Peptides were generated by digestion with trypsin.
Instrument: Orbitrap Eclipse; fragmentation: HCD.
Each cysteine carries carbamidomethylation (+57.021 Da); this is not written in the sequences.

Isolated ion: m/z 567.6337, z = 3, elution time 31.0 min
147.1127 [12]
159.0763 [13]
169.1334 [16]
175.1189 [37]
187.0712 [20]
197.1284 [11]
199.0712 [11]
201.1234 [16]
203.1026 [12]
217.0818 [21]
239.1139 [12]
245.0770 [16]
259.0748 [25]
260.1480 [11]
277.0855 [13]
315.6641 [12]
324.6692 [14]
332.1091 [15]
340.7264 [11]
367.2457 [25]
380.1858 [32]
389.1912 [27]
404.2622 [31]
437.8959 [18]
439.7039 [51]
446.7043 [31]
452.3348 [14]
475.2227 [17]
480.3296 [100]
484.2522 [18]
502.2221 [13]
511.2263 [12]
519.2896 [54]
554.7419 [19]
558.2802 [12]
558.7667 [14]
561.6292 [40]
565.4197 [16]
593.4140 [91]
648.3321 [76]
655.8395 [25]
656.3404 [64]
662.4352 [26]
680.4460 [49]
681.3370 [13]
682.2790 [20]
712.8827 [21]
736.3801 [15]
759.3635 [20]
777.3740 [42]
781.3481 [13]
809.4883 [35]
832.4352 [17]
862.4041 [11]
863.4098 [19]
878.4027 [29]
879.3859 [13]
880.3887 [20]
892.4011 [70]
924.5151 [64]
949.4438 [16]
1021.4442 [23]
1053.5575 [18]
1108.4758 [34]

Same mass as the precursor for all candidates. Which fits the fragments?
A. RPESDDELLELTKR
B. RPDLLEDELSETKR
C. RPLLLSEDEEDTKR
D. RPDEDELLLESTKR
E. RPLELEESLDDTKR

C, that is, RPLLLSEDEEDTKR. Compare the matched b and y ions: 2 for A, 2 for B, 22 for C, 2 for D and 5 for E.

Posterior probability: 0.99
Identified fragments:
y1: 175.1189
internal SE-18: 199.0712
internal LS: 201.1234
internal SE: 217.0818
internal ED: 245.0770
y4(2+): 260.1480
y5-18(2+): 315.6641
y5(2+): 324.6692
internal SED: 332.1091
b6(2+): 340.7264
b3: 367.2457
y6-18(2+): 380.1858
y6(2+): 389.1912
y3: 404.2622
y7(2+): 446.7043
a4: 452.3348
b4: 480.3296
y8-18(2+): 502.2221
y8(2+): 511.2263
y4: 519.2896
y9(2+): 554.7419
p-18(3+): 561.6292
a5: 565.4197
b5: 593.4140
y5: 648.3321
b6-18: 662.4352
b6: 680.4460
y6-18: 759.3635
y6: 777.3740
b7: 809.4883
y7: 892.4011
b8: 924.5151
y8: 1021.4442
b9: 1053.5575
y9: 1108.4758